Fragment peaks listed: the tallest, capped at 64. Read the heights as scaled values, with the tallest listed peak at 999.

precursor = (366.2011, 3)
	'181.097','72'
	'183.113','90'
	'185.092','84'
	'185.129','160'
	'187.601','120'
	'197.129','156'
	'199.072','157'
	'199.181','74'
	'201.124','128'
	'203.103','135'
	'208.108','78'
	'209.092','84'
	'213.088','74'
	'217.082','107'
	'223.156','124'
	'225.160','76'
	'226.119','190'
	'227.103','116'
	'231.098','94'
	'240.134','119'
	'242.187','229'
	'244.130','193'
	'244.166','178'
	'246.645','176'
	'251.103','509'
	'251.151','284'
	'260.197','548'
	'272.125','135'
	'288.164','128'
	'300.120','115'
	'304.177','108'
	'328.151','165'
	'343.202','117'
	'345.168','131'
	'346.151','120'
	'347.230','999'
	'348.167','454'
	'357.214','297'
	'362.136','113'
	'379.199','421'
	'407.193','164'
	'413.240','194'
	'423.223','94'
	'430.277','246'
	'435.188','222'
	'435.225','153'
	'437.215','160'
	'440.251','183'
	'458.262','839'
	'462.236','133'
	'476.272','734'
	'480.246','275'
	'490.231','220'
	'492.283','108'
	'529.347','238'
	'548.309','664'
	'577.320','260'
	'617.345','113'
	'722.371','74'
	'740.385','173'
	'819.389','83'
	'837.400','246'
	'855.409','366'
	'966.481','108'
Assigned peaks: y2 +LK (260.197), y3 +S (347.230), y4 +E (476.272), y5 +T (577.320), y6 +Y (740.385), y7 +D (855.409), b2 +LK (242.187), b3 +D (357.214), b7 (837.400), y4-H2O (458.262), y6-H2O (722.371), y8-NH3 (966.481), b2-NH3 (225.160), b7-H2O (819.389), KDY internal (407.193)
Potential peptides:
1) LKDYTESLK (confident, 99%)
Modified residues: none
Precursor error: +0.3 ppm
Protein match: Aldehyde dehydrogenase 5, mitochondrial (ALD5, P40047)
Location: 342-350
Measured neutral mass: 1095.581 Da
Order not shown by the fragments: L1-K2, L8-K9

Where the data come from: The sample derives from Saccharomyces cerevisiae. Conditions of this sample: material: affinity pull-down eluate. The proteins had been digested by trypsin. Acquisition instrument: Orbitrap Fusion Lumos. Charge deconvolution was applied to those fragments whose charge was readable.